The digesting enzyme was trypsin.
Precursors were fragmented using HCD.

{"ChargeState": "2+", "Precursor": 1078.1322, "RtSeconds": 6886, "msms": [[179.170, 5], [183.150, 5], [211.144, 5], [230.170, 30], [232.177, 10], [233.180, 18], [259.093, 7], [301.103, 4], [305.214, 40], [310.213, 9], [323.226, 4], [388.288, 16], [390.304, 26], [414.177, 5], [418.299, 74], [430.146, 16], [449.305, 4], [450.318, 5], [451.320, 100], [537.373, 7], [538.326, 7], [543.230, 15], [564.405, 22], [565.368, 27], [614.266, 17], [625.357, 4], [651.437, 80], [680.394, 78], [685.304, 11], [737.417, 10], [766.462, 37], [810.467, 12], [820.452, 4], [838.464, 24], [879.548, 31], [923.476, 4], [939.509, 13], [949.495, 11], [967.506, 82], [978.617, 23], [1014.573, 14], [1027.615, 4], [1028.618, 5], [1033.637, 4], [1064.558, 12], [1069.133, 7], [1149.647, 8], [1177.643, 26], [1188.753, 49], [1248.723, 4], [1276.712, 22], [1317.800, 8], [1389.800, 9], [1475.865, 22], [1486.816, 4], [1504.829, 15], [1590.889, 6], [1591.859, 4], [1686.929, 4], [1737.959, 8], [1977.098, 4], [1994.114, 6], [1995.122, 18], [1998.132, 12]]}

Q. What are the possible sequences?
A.
1) [TMTpro]-LFDGTEPIVLDSLK[TMTpro]	very strong, 99%

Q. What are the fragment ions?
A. 451.32 y1, 564.41 y2, 651.44 y3, 766.46 y4, 879.55 y5, 978.62 y6, 1188.75 y8, 1317.80 y9, 1475.87 y11, 1590.89 y12, 1737.96 y13, 418.30 b1, 565.37 b2, 680.39 b3, 737.42 b4, 838.46 b5, 967.51 b6, 1064.56 b7, 1177.64 b8, 1276.71 b9, 1389.80 b10, 1504.83 b11, 1591.86 b12, 820.45 b5-18, 949.50 b6-18, 1486.82 b11-18, 1686.93 b13-18, 390.30 a1, 537.37 a2, 810.47 a5, 939.51 a6, 1149.65 a8, 1248.72 a9, 1069.13 precursor-18^2, 183.15 int. PI-28, 211.14 int. PI, 310.21 int. PIV, 538.33 int. PIVLD, 625.36 int. PIVLDS, 305.21 cleaved tag

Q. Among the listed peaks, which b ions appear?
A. b1, b2, b3, b4, b5, b6, b7, b8, b9, b10, b11 and b12.

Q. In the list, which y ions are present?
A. y1, y2, y3, y4, y5, y6, y8, y9, y11, y12 and y13.